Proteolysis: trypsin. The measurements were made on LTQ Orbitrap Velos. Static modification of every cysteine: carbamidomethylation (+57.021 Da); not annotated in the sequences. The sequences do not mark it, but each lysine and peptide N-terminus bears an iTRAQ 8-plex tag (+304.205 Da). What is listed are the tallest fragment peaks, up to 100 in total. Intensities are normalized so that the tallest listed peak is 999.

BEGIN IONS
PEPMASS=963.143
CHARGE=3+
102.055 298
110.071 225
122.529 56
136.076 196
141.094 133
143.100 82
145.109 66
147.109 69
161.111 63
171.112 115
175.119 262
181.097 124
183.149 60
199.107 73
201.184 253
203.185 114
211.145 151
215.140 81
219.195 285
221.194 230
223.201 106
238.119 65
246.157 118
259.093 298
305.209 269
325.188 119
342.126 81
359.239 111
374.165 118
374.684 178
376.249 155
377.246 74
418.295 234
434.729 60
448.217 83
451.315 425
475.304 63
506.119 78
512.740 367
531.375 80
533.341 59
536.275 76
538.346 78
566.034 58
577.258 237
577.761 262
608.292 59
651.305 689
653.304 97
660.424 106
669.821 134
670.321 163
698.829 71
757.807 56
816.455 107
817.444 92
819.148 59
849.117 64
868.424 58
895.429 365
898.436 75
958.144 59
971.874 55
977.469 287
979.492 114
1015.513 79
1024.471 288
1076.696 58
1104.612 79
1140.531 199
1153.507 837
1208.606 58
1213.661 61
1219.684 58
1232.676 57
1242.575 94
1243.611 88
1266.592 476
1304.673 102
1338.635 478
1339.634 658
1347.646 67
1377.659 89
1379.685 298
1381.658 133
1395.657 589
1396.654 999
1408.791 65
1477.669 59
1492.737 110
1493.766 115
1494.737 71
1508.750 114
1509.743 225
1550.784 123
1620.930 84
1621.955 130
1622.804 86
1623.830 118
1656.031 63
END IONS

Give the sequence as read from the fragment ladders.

With a charge of 3+, the precursor at m/z 963.143 amounts to 2886.407 Da as a neutral molecule.

y series from the C-terminal end, starting value H2O + H+ (19.018):
y1 175.119: +156.101 = R
y2 246.157: +71.038 = A
y3 359.239: +113.082 = L/I
y 817.444: +458.205 = unidentified residues
y 977.469: +160.025 = C(+57.02)
y 1140.531: +163.062 = Y
y 1338.635: +198.104 = maybe P + T; order not shown
y 1395.657: +57.022 = G
y 1508.750: +113.093 = L/I
Remainder from the last y ion to MH+: 1378.66 = unidentified residues

b fragments, read from the N-terminus, starting with one proton (1.007):
b1 376.249: +375.242 = A with the terminal +304.21
b2 536.275: +160.026 = C(+57.02)
b3 651.305: +115.030 = D
b5 895.429: +244.124 = maybe F + P, or L/I + M; order not shown
b6 1024.471: +129.042 = E
b7 1153.507: +129.036 = E
b8 1266.592: +113.085 = L/I
b9 1379.685: +113.093 = L/I

These steps get as far as ACD(244.124 Da)EELLLG(198.104 Da)YC(458.205 Da)LAR, leaving the gaps open. I and L are not distinguished.

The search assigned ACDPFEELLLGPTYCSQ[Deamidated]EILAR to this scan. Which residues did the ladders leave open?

- PF: calculated 244.121, observed 244.124
- PT: calculated 198.100, observed 198.104
- SQ[Deamidated]EI: calculated 458.201, observed 458.205
The peptide's calculated mass is 2886.409 Da.

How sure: 0.95
Interpreted peaks:
102.055: immonium E
136.076: immonium Y
175.119: y1
246.157: y2
359.239: y3
376.249: b1
536.275: b2
651.305: b3
669.821: y11^2+
670.321: y11^2+ isotope
817.444: y7
895.429: b5
977.469: y8
1024.471: b6
1140.531: y9
1153.507: b7
1266.592: b8
1338.635: y11
1339.634: y11 isotope
1377.659: y12-H2O
1379.685: b9
1395.657: y12
1396.654: y12 isotope
1508.750: y13